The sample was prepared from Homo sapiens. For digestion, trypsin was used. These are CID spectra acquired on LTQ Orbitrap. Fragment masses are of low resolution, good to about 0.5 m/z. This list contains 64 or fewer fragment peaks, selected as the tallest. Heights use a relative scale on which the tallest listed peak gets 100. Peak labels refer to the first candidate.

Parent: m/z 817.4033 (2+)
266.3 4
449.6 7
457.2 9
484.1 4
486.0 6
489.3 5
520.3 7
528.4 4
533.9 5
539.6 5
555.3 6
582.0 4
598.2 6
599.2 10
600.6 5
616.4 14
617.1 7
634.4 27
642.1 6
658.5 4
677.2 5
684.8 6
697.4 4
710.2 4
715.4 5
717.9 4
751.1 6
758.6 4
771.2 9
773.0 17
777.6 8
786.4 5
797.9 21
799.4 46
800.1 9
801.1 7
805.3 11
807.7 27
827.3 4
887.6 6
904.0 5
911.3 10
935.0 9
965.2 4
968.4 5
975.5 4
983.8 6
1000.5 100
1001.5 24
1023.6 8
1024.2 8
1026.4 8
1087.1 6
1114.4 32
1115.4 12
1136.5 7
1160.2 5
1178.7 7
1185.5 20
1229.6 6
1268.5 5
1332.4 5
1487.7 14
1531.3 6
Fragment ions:
y3 +YFK	457.2
y5 +GQ	642.1
y9	1000.5
y10 +N	1114.4
y11 +A	1185.5
b5	520.3
b6 +N	634.4
b14	1487.7
y7-NH3	799.4
b6-H2O	616.4
b9-H2O	887.6
b10-NH3	975.5
y9 iso1	1001.5
y10 iso1	1115.4
What it could be:
1) ISTFANPSSSGQYFK | confident
Calculated monoisotopic mass: 1632.7784 Da | Share of listed intensity explained: 48% | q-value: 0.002 | Source protein: Serine/threonine-protein phosphatase 4 regulatory subunit 1 (PPP4R1, Q8TF05) | Residues the ladder does not order: I1-F4, P7-S10, G11-Q12, Y13-F14